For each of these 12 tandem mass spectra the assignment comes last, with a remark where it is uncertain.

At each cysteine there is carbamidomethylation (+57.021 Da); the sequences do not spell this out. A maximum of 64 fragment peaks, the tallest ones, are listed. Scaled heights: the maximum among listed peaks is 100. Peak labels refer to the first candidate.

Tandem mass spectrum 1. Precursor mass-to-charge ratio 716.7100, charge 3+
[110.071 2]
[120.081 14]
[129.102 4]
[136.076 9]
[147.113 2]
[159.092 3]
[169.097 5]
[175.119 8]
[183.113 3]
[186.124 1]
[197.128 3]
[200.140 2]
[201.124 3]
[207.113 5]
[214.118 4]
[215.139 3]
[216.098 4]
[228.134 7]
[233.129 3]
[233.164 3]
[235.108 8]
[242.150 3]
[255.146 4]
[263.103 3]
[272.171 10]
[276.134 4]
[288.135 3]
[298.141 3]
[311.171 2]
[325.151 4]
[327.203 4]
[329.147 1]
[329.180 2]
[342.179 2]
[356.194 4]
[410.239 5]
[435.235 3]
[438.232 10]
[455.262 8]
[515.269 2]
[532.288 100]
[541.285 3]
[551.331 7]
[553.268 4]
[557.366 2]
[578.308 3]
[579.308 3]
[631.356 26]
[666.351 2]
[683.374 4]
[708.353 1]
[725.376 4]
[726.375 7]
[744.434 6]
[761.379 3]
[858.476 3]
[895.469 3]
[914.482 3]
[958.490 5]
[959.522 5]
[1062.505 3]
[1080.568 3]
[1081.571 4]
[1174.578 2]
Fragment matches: 175.119: y1 | 272.171: y2 | 435.235: y3 | 532.288: y4 | 631.356: y5 | 744.434: y6 | 858.476: y7 | 242.150: b3 | 356.194: b4 | 455.262: b5 | 683.374: b7 | 255.146: y2-17 | 438.232: b5-17 | 553.268: b6-17 | 666.351: b7-17 | 186.124: int NV-28 | 197.128: int VP | 200.140: int LN-28 | 214.118: int NV | 215.139: int LT | 216.098: int TN | 228.134: int LN | 276.134: int FQ | 311.171: int TNL-18 | 327.203: int LNV | 329.147: int NVD | 329.180: int TNL | 120.081: imm(F) | 136.076: imm(Y)
Candidates, best first:
1. GALNVDLTEFQTNLVPYPR with an M+1 precursor, probability 90%

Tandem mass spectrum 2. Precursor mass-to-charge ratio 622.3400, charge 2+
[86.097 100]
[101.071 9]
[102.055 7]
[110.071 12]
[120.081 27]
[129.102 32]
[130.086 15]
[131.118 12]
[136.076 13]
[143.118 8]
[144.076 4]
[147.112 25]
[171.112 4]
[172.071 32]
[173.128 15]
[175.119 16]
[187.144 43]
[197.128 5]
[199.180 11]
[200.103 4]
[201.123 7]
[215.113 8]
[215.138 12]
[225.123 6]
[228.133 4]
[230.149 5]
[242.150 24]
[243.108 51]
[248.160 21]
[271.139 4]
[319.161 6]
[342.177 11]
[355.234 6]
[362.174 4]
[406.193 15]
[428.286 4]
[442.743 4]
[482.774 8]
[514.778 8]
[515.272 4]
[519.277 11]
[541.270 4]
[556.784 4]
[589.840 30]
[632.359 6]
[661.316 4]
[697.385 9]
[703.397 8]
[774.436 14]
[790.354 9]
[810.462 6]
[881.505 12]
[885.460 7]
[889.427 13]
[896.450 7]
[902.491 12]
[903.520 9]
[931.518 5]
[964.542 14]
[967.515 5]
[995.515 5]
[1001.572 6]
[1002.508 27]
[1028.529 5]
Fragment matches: 147.112: y1 | 319.161: y3 | 406.193: y4 | 519.277: y5 | 632.359: y6 | 703.397: y7 | 774.436: y8 | 902.491: y9 | 172.071: b2 | 243.108: b3 | 342.177: b4 | 541.270: b6 | 129.102: y1-18 | 130.086: y1-17 | 885.460: y9-17 | 442.743: y9-18^2 | 144.076: a2 | 215.113: a3 | 143.118: int AV-28 | 171.112: int AV | 173.128: int LS-28 | 200.103: int QA | 201.123: int LS | 228.133: int VQ | 242.150: int AAV | 271.139: int QAA | 86.097: imm(L/I) | 101.071: imm(Q)
Candidates, best first:
1. (carb)-GAAVQAAILSGDK, probability 90%

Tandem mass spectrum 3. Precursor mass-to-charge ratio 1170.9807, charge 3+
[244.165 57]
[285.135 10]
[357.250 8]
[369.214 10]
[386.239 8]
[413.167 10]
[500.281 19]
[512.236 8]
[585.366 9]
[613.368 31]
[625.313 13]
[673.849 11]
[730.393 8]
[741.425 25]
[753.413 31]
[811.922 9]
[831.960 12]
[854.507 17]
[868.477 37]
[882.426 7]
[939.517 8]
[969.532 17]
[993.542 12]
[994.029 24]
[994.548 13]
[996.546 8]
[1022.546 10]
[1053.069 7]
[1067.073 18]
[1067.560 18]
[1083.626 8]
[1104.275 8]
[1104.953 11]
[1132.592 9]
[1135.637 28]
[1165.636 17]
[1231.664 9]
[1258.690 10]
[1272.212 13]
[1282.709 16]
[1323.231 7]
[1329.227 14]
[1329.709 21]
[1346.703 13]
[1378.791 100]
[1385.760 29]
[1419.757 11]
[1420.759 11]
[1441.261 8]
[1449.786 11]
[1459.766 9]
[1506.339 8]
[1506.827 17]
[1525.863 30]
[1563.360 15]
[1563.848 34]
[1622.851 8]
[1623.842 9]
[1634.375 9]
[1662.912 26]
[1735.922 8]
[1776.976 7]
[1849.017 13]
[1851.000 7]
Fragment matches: 244.165: y2 | 357.250: y3 | 741.425: y7 | 1378.791: y13 | 1525.863: y14 | 1662.912: y15 | 831.960: y15^2 | 1329.227: y23^2 | 1449.786: y25^2 | 1506.339: y26^2 | 1622.851: b13 | 868.477: b14^2 | 1849.017: b15 | 993.542: b16^2 | 1067.073: b17^2 | 1385.760: b23^2 | 1634.375: b28^2 | 1441.261: y25-17^2 | 1329.709: b11-17 | 285.135: int HF | 1623.842: b13 13C
Candidates, best first:
1. (carb)-SLKKLQLDYVDLYLLHFPMALKPGETPLPK, probability 90%

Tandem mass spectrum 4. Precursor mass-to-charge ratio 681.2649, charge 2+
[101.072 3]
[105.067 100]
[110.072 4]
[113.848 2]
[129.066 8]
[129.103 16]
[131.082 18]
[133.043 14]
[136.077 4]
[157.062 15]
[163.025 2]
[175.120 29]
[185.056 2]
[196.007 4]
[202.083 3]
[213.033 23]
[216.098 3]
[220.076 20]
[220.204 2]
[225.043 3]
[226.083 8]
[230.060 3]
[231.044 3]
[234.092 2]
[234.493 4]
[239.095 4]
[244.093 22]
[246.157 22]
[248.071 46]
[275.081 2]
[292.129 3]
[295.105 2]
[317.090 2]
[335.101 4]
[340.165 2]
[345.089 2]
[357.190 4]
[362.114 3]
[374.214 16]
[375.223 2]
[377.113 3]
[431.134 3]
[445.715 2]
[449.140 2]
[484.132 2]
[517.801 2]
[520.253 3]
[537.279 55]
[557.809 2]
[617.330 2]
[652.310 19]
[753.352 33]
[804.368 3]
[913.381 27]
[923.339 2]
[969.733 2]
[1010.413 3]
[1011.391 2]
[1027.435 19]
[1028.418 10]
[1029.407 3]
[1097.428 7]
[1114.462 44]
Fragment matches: 175.120: y1 | 246.157: y2 | 374.214: y3 | 537.279: y4 | 652.310: y5 | 753.352: y6 | 913.381: y7 | 1027.435: y8 | 1114.462: y9 | 248.071: b2 | 335.101: b3 | 449.140: b4 | 357.190: y3-17 | 520.253: y4-17 | 1010.413: y8-17 | 1097.428: y9-17 | 230.060: b2-18 | 317.090: b3-18 | 431.134: b4-18 | 220.076: a2 | 202.083: int SN | 275.081: int NC | 292.129: int YQ | 362.114: int CSN | 377.113: int CTD | 101.072: imm(Q) | 133.043: imm(C(cam)) | 136.077: imm(Y)
Candidates, best first:
1. SCSNCTDYQAR, probability 99%

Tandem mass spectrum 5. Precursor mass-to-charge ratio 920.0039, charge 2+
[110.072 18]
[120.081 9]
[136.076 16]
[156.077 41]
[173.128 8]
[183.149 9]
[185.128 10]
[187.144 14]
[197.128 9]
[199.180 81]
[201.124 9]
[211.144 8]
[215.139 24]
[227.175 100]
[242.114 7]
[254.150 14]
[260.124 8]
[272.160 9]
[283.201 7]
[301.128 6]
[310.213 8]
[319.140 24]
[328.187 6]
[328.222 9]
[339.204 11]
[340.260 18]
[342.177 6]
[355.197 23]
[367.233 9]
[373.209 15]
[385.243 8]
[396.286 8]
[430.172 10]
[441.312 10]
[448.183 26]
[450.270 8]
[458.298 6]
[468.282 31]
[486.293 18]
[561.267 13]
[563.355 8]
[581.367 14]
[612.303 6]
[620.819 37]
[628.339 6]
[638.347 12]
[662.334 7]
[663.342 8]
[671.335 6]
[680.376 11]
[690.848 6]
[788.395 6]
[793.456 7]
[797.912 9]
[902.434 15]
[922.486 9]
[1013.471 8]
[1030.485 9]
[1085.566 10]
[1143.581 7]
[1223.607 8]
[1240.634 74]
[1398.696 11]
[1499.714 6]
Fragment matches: 156.077: y1 | 319.140: y2 | 448.183: y3 | 561.267: y4 | 788.395: y6 | 902.434: y7 | 1030.485: y8 | 1143.581: y9 | 1240.634: y10 | 620.819: y10^2 | 1398.696: y12 | 227.175: b2 | 340.260: b3 | 441.312: b4 | 301.128: y2-18 | 430.172: y3-18 | 1013.471: y8-17 | 1223.607: y10-17 | 612.303: y10-17^2 | 662.334: y11-18^2 | 690.848: y12-18^2 | 797.912: y14-18^2 | 581.367: b6-18 | 199.180: a2 | 183.149: int PL-28 | 187.144: int LT-28 | 197.128: int LT-18 | 211.144: int PL | 215.139: int LT | 242.114: int TGT-18 | 254.150: int LTG-18 | 260.124: int TGT | 272.160: int LTG | 310.213: int ILT-18 | 328.222: int ILT | 339.204: int PLQ | 342.177: int NNL | 373.209: int LTGT | 385.243: int ILTG | 680.376: int PLQNNL | 110.072: imm(H) | 136.076: imm(Y)
Candidates, best first:
1. IILTGTPLQNNLIEYH, probability 99%

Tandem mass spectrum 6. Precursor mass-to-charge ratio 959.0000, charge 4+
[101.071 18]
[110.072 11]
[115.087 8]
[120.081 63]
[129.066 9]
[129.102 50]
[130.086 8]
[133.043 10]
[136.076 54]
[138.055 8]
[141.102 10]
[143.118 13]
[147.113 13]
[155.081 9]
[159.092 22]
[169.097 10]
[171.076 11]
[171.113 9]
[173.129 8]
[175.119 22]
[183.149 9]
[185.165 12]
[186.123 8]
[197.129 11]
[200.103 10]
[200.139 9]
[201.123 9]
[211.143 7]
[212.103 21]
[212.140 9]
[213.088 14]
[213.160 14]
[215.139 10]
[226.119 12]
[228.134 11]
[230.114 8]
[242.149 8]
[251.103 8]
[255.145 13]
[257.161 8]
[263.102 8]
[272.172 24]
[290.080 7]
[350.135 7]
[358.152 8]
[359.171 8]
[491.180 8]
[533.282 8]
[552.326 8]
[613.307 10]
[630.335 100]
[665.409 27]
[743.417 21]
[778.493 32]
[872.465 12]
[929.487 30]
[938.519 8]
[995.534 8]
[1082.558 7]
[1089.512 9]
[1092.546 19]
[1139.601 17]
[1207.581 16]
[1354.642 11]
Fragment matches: 175.119: y1 | 272.172: y2 | 533.282: y4 | 630.335: y5 | 743.417: y6 | 872.465: y7 | 929.487: y8 | 1092.546: y9 | 1207.581: y10 | 1354.642: y11 | 552.326: b5 | 665.409: b6 | 778.493: b7 | 938.519: b8 | 1139.601: b11 | 255.145: y2-17 | 613.307: y5-17 | 143.118: int VA-28 | 171.113: int VA | 183.149: int IP-28 | 197.129: int LT-18 | 200.103: int QA | 200.139: int QV-28 | 211.143: int IP | 212.103: int PN | 215.139: int LT | 226.119: int PQ | 228.134: int QV | 230.114: int TQ | 242.149: int QI | 263.102: int FD | 350.135: int YGE | 359.171: int PNF | 101.071: imm(Q) | 120.081: imm(F) | 133.043: imm(C(cam)) | 136.076: imm(Y)
Candidates, best first:
1. RPQVAIICGSGLGGLTDKLTQAQIFDYGEIPNFPR with an M+1 precursor, probability 45%
2. RPQVAIICGSGLGGLTDKLTQAQ(deam)IFDYGEIPNFPR, probability 25%
3. RPQVAIICGSGLGGLTDKLTQ(deam)AQIFDYGEIPNFPR, probability 20%

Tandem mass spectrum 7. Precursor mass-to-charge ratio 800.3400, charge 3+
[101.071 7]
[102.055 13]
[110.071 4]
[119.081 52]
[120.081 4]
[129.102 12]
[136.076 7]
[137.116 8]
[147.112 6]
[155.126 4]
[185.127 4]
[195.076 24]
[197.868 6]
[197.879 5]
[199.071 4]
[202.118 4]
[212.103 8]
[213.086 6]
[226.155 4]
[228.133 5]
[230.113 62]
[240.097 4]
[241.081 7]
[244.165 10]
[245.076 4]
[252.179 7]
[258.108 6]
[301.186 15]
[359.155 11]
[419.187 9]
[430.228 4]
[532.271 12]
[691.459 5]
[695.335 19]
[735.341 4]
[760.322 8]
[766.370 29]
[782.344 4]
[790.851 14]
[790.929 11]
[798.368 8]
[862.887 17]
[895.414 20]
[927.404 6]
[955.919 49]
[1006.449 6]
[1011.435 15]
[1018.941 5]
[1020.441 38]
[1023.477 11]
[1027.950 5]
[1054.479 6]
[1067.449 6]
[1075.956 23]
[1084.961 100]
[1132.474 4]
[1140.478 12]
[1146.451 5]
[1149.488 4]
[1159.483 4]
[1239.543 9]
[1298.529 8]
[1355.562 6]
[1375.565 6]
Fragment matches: 419.187: y3 | 532.271: y4 | 695.335: y5 | 766.370: y6 | 895.414: y7 | 1023.477: y8 | 1239.543: y10 | 798.368: y13^2 | 862.887: y14^2 | 927.404: y15^2 | 955.919: y16^2 | 1020.441: y17^2 | 1084.961: y18^2 | 230.113: b2 | 359.155: b3 | 1159.483: b10 | 1375.565: b12 | 245.076: y2-18 | 1006.449: y8-17 | 1011.435: y17-18^2 | 1075.956: y18-18^2 | 1140.478: y19-17^2 | 212.103: b2-18 | 213.086: b2-17 | 202.118: a2 | 240.097: int QE-18 | 258.108: int QE | 101.071: imm(Q) | 102.055: imm(E) | 136.076: imm(Y)
Candidates, best first:
1. TQEEGEERAESEQEAYLRED with an M+1 precursor, probability 90%

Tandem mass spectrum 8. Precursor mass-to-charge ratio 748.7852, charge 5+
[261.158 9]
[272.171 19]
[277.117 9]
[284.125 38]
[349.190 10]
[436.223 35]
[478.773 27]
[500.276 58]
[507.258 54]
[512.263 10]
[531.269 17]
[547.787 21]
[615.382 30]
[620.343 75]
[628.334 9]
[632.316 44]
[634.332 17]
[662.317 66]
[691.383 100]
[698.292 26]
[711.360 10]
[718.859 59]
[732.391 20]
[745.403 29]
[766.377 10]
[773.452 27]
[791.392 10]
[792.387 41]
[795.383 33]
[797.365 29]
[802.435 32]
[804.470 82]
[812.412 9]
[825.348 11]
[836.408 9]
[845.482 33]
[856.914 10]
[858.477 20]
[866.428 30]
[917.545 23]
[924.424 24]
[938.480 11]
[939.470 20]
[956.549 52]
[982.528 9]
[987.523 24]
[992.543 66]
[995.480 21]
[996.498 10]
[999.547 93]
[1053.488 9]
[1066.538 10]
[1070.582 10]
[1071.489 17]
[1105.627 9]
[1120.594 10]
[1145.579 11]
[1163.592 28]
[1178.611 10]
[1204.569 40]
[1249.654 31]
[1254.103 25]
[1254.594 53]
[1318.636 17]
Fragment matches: 349.190: y3 | 436.223: y4 | 507.258: y5 | 620.343: y6 | 691.383: y7 | 804.470: y8 | 917.545: y9 | 1105.627: y11 | 634.332: b6 | 512.263: b9^2 | 547.787: b10^2 | 662.317: b12^2 | 718.859: b13^2 | 792.387: b14^2 | 856.914: b15^2 | 1204.569: b21^2 | 1254.103: b22^2 | 836.408: b22^3 | 1254.594: b22^2 13C
Candidates, best first:
1. GVKPHDIFEANDLFENTNHTQVQSTLLALASMAK, probability 99%

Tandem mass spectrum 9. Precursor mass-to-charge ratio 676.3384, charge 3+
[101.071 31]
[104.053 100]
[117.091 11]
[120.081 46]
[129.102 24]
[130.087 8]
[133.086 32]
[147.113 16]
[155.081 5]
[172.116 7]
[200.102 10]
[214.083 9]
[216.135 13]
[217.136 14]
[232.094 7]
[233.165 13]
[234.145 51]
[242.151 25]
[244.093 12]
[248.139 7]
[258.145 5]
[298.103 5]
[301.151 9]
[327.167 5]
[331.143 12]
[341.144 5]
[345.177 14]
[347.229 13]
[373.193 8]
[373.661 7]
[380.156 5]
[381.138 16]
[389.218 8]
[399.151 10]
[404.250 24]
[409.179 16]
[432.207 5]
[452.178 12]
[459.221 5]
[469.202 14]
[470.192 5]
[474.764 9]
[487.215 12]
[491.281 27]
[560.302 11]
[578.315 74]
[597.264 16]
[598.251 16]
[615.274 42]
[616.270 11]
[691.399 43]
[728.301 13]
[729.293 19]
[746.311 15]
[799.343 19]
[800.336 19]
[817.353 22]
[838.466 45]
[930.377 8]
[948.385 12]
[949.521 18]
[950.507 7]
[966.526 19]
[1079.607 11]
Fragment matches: 147.113: y1 | 234.145: y2 | 347.229: y3 | 404.250: y4 | 491.281: y5 | 578.315: y6 | 691.399: y7 | 838.466: y8 | 966.526: y9 | 1079.607: y10 | 244.093: b2 | 487.215: b5 | 615.274: b6 | 746.311: b7 | 817.353: b8 | 948.385: b9 | 129.102: y1-18 | 130.087: y1-17 | 216.135: y2-18 | 560.302: y6-18 | 474.764: y9-18^2 | 298.103: b3-17 | 399.151: b4-17 | 469.202: b5-18 | 470.192: b5-17 | 597.264: b6-18 | 598.251: b6-17 | 728.301: b7-18 | 729.293: b7-17 | 799.343: b8-18 | 930.377: b9-18 | 101.071: a1 | 459.221: a5 | 200.102: int AQ | 214.083: int SSG-18 | 232.094: int SSG | 242.151: int LQ | 258.145: int SGL | 301.151: int TAQ | 331.143: int AQM | 345.177: int ISSG | 373.193: int MLQ | 389.218: int LQF | 104.053: imm(M) | 120.081: imm(F)
Candidates, best first:
1. QDATAQMAMLQFISSGLSK, probability 99%

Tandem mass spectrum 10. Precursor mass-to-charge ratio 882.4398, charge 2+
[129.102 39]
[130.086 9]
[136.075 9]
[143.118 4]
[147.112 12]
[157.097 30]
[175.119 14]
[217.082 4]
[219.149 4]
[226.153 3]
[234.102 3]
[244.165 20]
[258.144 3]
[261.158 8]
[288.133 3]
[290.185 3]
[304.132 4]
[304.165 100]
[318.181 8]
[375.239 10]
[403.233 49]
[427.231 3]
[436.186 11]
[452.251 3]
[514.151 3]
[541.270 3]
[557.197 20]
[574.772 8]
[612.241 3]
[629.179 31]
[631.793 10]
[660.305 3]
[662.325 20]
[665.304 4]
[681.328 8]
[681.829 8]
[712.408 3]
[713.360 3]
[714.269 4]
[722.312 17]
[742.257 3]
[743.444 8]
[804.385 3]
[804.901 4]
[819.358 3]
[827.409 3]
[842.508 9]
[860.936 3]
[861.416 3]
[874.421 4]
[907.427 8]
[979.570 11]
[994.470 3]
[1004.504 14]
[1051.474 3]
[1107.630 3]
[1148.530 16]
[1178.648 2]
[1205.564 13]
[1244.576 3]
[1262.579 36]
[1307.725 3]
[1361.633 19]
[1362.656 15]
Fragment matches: 147.112: y1 | 436.186: y3 | 722.312: y6 | 907.427: y8 | 994.470: y9 | 1051.474: y10 | 1148.530: y11 | 574.772: y11^2 | 1205.564: y12 | 1262.579: y13 | 631.793: y13^2 | 1361.633: y14 | 681.328: y14^2 | 804.385: y16^2 | 157.097: b1 | 304.165: b2 | 403.233: b3 | 130.086: y1-17 | 258.144: y2-18 | 1244.576: y13-18 | 129.102: a1 | 375.239: a3 | 427.231: int PGSGK | 681.829: y14^2 13C
Candidates, best first:
1. (carb)-IFVVGGPGSGKGTQCEK, probability 99%

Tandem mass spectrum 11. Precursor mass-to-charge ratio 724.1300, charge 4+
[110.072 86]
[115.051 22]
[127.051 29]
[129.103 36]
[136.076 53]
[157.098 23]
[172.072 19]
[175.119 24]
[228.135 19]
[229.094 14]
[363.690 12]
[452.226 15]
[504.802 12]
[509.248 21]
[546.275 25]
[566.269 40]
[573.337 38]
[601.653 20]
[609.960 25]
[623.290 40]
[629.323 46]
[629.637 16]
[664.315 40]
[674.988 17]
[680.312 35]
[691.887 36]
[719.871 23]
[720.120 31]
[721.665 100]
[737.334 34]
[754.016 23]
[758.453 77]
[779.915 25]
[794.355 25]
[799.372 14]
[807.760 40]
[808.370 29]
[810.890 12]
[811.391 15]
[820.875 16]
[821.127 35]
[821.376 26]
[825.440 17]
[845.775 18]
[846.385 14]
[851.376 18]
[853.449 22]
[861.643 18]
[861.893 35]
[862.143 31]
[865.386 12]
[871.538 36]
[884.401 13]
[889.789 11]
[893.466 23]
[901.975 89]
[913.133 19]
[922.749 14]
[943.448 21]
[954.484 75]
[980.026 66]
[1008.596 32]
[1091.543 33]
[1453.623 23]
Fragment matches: 175.119: y1 | 573.337: y5 | 758.453: y7 | 871.538: y8 | 1008.596: y9 | 504.802: y9^2 | 779.915: y15^2 | 853.449: y16^2 | 901.975: y17^2 | 601.653: y17^3 | 913.133: y26^3 | 629.323: b6 | 363.690: b7^2 | 825.440: b8 | 954.484: b9 | 1091.543: b10 | 546.275: b10^2 | 810.890: b16^2 | 943.448: b18^2 | 674.988: b19^3 | 893.466: y17-17^2 | 719.871: parent-17^4 | 115.051: int GG | 129.103: int GV-28 | 157.098: int GV | 172.072: int GN | 228.135: int GVA | 229.094: int GGN | 110.072: imm(H) | 720.120: parent-17^4 13C | 811.391: b16^2 13C
Candidates, best first:
1. RGVAMNPVEHPFGGGNHQHIGKPSTIR, probability 99%

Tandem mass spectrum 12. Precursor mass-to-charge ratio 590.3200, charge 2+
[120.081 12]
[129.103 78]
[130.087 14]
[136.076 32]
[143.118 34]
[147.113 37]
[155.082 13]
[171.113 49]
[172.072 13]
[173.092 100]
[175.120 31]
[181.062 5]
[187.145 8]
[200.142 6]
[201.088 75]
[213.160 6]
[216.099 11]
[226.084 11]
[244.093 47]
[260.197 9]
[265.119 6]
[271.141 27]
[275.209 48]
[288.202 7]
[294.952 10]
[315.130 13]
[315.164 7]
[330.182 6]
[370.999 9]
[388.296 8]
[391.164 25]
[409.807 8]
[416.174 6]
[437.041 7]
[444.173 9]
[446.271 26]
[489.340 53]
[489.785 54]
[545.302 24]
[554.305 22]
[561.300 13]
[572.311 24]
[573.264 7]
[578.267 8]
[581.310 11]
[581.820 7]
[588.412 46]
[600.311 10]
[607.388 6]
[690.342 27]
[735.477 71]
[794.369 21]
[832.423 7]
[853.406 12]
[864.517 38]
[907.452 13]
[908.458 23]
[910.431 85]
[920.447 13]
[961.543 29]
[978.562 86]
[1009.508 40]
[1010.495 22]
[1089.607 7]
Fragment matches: 147.113: y1 | 275.209: y2 | 388.296: y3 | 489.340: y4 | 588.412: y5 | 735.477: y6 | 864.517: y7 | 978.562: y8 | 489.785: y8^2 | 554.305: y9^2 | 201.088: b2 | 315.130: b3 | 444.173: b4 | 129.103: y1-18 | 130.087: y1-17 | 961.543: y8-17 | 545.302: y9-18^2 | 173.092: a2 | 581.310: parent-17^2 | 216.099: int EN-28 | 226.084: int EN-18 | 244.093: int EN | 391.164: int NEF | 120.081: imm(F)
Candidates, best first:
1. AENEFVTIKK with an M+1 precursor, probability 90%

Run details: The sample material stems from Homo sapiens. The fragmentation method was HCD.